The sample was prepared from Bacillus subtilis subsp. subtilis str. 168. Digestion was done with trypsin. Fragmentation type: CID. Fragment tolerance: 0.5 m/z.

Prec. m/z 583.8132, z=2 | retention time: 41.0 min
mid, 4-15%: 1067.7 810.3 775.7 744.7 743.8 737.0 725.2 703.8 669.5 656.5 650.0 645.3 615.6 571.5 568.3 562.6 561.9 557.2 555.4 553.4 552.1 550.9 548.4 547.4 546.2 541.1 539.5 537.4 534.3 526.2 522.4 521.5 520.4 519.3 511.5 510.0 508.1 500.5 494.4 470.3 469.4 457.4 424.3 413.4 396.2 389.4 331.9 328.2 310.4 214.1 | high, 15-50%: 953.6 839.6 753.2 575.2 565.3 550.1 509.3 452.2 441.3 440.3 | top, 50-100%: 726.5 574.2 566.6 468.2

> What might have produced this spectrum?
1) VNNLGFFEVK | 99%

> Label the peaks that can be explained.
b2 214.1 | b3-H2O 310.4 | b3 328.2 | a4 413.4 | b4-NH3 424.3 | b4 441.3 | y4 522.4 | y9++ 534.3 | b6 645.3 | y5 669.5 | y6 726.5 | y7 839.6 | y8 953.6 | y9 1067.7

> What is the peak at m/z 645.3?
m/z 645.3 = b6; the first 6 residues (VNNLGF), charge 1+.

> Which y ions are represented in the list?
y4, y5, y6, y7, y8 and y9.

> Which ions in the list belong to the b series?
b2, b3, b4 and b6.

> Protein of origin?
Uncharacterized oxidoreductase YvrD (yvrD, O34782), residues 87 to 96.